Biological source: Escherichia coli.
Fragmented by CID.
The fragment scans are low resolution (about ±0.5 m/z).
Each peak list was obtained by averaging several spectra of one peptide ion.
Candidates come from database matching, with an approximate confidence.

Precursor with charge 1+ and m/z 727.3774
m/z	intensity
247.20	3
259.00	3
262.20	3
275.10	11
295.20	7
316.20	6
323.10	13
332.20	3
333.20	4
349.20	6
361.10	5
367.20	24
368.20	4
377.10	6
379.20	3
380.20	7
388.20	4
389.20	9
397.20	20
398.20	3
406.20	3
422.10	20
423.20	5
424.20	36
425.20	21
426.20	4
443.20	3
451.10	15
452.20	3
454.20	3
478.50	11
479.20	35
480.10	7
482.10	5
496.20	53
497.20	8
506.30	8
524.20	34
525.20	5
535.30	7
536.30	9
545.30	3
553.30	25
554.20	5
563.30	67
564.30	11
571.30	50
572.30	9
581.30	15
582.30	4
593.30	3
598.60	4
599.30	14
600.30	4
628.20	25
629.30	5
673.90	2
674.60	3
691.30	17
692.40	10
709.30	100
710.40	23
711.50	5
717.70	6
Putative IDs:
* VGFGYGK - confident
Formula: C35H50N8O9; Calculated mass: 726.3701 Da; Intensity explained: 53%; Cleavages seen: 5 of 6; Protein match: Small ribosomal subunit protein uS5 (rpsE, P0A7W1); Protein positions: 46-52
Assigned peaks:
m/z 709.30: p-H2O
m/z 563.30: b6-H2O
m/z 496.20: a5
m/z 571.30: y5
m/z 424.20: y4
m/z 524.20: b5
m/z 553.30: a6
m/z 367.20: y3
m/z 581.30: b6
m/z 564.30: b6-H2O M+1
m/z 572.30: y5 M+1
m/z 506.30: b5-H2O
m/z 525.20: b5 M+1
m/z 582.30: b6 M+1
m/z 368.20: y3 M+1